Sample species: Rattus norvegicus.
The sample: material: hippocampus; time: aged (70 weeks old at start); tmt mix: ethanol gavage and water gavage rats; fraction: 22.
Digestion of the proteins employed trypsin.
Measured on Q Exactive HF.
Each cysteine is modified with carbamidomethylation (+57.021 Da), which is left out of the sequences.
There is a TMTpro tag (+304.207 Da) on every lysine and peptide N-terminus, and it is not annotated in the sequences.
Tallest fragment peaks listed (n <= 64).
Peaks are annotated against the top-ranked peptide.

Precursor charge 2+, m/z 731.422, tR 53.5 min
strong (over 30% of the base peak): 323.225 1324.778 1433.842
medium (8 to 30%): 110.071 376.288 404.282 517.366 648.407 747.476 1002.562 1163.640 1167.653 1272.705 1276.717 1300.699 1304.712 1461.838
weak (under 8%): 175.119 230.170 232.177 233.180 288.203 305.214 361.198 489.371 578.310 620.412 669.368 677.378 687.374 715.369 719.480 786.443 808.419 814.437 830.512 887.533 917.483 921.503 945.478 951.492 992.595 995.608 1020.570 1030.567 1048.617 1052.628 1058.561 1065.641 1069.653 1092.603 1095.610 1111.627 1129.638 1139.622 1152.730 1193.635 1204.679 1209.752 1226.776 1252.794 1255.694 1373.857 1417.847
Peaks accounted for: none made
Ranking: no confident match